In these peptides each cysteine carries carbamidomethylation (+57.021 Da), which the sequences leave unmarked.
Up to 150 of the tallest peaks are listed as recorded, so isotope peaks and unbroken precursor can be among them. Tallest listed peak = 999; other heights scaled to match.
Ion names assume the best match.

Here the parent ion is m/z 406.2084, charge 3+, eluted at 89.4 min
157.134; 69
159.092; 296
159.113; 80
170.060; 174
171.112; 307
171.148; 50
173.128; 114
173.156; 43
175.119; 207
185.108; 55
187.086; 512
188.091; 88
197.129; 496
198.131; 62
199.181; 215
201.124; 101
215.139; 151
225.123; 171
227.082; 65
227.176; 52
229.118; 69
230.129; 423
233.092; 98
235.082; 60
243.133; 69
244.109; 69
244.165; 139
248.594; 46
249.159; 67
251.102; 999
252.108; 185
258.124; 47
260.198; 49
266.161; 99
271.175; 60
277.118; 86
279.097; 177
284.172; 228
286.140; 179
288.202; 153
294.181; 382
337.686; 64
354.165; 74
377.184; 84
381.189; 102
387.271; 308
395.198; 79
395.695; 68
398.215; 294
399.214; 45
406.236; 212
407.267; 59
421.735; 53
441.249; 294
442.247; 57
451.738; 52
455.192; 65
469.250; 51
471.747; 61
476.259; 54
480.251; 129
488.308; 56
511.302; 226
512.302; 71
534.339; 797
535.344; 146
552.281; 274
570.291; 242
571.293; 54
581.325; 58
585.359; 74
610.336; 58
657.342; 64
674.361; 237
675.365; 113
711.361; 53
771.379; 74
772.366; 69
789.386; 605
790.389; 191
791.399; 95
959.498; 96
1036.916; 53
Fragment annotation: 284.172 y2 +HK, 398.215 y3 +N, 511.302 y4 +I, 674.361 y5 +Y, 337.686 y5 2+, 789.386 y6 +D, 395.198 y6 2+, 451.738 y7 2+ +L, 959.498 y8 +G, 480.251 y8 2+, 258.124 b2 +AW, 266.161 y2-H2O, 381.189 y3-NH3, 657.342 y5-NH3, 771.379 y6-H2O, 772.366 y6-NH3, 230.129 a2, 286.140 GLD internal, 159.092 W immonium, 512.302 y4 isotope, 675.365 y5 isotope, 790.389 y6 isotope, 791.399 y6 2nd isotope
Sequence: AWGLDYINHK
Match confidence: 99%
Molecular formula: C57H81N15O15; Monoisotopic mass: 1215.6037 Da; Precursor mass error: -0.2 ppm; Explained intensity: 30%; Stretches of unproven order: A1-W2, H9-K10

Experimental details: Origin (species): Aquifex aeolicus. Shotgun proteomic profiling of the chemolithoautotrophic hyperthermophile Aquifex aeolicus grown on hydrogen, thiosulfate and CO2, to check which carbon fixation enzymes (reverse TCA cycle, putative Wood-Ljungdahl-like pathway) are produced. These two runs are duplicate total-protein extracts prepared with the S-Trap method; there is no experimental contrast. Experimental condition: strain: VF5; material: cells; medium: SME mineral medium with thiosulfate under H2/CO2; time: late exponential phase; extract: total protein extract (5% SDS), S-Trap digestion. Cleavage enzyme: trypsin. Fragmentation was carried out by HCD, with Q Exactive as the instrument.